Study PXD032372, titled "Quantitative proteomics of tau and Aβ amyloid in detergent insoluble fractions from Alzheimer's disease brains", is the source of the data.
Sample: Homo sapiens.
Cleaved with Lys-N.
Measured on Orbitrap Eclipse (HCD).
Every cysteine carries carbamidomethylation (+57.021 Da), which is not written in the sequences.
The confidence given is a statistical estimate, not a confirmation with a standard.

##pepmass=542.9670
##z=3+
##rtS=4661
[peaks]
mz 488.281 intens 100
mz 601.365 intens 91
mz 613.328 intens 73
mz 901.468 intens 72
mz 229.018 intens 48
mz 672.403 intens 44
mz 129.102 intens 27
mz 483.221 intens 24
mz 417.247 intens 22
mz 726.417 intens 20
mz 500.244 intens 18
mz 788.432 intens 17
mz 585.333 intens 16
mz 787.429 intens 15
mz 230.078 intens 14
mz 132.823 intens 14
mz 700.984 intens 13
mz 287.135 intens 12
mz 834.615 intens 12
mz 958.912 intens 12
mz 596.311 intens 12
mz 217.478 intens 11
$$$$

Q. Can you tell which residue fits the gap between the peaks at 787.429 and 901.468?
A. Observed difference: 114.039. Matching residue: asparagine (N). Residue mass: 114.043.

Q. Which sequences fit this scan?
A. KDAANLLNDALAIRE (99%)

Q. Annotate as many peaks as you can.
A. 230.078: internal ND; 287.135: y2-NH3; 417.247: y3; 483.221: b5-NH3; 488.281: y4; 500.244: b5; 585.333: a6; 601.365: y5; 613.328: b6; 672.403: y6; 726.417: b7; 787.429: y7; 901.468: y8

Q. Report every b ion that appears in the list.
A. b5, b6 and b7.

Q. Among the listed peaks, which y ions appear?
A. y3, y4, y5, y6, y7 and y8.

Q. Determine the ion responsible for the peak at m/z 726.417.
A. Ion: b7. m/z: 726.417. Corresponds to the first 7 residues (KDAANLL), charge 1+.

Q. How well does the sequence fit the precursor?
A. Computed m/z 542.9652, giving +3.4 ppm error.